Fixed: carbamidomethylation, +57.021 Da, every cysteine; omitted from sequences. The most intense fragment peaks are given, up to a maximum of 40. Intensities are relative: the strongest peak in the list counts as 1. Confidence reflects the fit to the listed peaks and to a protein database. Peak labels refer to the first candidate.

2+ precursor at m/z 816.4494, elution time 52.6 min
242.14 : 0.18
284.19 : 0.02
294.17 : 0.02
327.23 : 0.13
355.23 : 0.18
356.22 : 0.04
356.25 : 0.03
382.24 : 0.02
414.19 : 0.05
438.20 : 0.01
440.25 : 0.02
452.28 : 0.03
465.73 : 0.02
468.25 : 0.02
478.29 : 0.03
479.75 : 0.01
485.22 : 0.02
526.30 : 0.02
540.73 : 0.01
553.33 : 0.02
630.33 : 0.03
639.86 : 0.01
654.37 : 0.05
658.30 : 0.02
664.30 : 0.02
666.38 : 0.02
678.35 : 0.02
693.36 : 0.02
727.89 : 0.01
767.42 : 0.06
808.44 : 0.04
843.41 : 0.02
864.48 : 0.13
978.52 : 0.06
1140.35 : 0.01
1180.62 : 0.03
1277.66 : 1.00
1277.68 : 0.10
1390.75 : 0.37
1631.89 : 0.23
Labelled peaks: 242.14: b3, 284.19: internal AVI, 294.17: y2, 327.23: a4, 355.23: b4, 414.19: internal PTTN, 452.28: b5, 478.29: y4, 553.33: b6, 630.33: y12-H2O²⁺, 654.37: b7, 666.38: y6, 767.42: y7, 864.48: y8, 978.52: y9, 1180.62: y11, 1277.68: y12, 1390.75: y13, 1631.89: p
Leading candidate: AAVIPTTNPTSTAIFK
P(correct): 99%
Calculated mass: 1630.8930 Da | Mass error: -5.4 ppm | Share of listed intensity explained: 56% | Termini: one end was not made by the enzyme | Order not shown by the fragments: A1-V3, S11-T12, A13-I14, F15-K16

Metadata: Proteins were digested with trypsin.